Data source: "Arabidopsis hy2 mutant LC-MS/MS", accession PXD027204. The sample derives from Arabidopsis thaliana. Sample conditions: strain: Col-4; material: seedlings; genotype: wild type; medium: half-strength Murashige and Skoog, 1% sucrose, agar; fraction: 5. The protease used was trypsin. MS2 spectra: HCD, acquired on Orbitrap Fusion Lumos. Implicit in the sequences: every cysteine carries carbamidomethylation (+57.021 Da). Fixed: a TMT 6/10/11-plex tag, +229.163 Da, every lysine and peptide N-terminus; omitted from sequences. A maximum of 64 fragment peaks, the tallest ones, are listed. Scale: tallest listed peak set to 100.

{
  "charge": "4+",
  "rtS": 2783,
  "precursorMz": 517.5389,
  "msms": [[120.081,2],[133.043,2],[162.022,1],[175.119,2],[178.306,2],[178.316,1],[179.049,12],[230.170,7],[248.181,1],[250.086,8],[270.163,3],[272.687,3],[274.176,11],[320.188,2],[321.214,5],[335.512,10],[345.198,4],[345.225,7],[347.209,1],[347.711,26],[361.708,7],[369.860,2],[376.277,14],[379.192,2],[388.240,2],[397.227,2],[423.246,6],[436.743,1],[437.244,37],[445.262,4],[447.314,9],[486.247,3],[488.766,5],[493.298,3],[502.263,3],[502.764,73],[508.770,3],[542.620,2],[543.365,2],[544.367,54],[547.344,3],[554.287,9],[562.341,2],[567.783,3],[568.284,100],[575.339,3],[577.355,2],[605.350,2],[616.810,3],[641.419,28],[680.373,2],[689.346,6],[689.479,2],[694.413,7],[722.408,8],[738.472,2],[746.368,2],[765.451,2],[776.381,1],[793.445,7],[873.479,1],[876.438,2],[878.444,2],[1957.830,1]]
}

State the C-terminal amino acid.
It is lysine (K).

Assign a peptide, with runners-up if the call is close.
TNPPPHMMPPPPPAK
Chance of being right: 0.99

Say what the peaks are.
mz,ion
376.277,y1
447.314,y2
544.367,y3
272.687,y3 2+
641.419,y4
321.214,y4 2+
738.472,y5
445.262,b2
873.479,b6
437.244,b6 2+
502.764,b7 2+
568.284,b8 2+
616.810,b9 2+
230.170,intact tag

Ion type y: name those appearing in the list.
y1, y2, y3, y4 and y5.